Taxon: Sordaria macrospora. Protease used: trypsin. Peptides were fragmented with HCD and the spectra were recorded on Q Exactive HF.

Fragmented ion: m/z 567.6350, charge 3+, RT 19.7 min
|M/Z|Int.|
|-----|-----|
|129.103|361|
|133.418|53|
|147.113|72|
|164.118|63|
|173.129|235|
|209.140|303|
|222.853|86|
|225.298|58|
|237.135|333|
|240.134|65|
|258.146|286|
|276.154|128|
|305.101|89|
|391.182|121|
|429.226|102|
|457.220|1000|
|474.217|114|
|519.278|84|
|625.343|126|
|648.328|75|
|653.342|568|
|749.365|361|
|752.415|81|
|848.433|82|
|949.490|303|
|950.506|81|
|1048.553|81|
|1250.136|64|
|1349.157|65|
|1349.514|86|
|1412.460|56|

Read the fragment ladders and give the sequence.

Precursor: m/z 567.6350; charge: 3+; neutral mass: 1699.883 Da.

y ladder, starting at 19.018 for water plus a proton, read from the C-terminus:
y1 147.113: +128.095 = K
y2 276.154: +129.041 = E
y3 391.182: +115.028 = D
y4 519.278: +128.096 = K
y5 648.328: +129.050 = E
y6 749.365: +101.037 = T
y7 848.433: +99.068 = V
y8 949.490: +101.057 = T
y9 1048.553: +99.063 = V
Gap between the last y ion and the whole peptide (MH+): 652.34 = a gap (residues unknown)

b series (read from the N-terminus; start 1.007, a proton):
b2 237.135: +236.128 = a gap that could be H + V
b4 457.220: +220.085 = a gap that could be G + Y
b6 653.342: +196.122 = a gap that could be P + V
b7 752.415: +99.073 = V

Putting the steps together: [236.128 Da][220.085 Da][196.122 Da]VTVTEKDEK. This is not a full sequence.

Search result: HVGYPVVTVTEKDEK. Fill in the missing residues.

HV weighs 236.127, for the gap of 236.128.
GY weighs 220.085, for the gap of 220.085.
PV weighs 196.121, for the gap of 196.122.
Peptide mass: 1699.878 Da (calculated).

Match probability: 99%
Fragment ions:
m/z 457.220: b4
m/z 653.342: b6
m/z 129.103: y1-H2O
m/z 749.365: y6
m/z 237.135: b2
m/z 949.490: y8
m/z 209.140: a2
m/z 258.146: y2-H2O
m/z 276.154: y2
m/z 625.343: a6
m/z 391.182: y3
m/z 474.217: int(TEKD)
m/z 429.226: a4
m/z 519.278: y4
m/z 848.433: y7
m/z 752.415: b7
m/z 1048.553: y9
m/z 648.328: y5
m/z 147.113: y1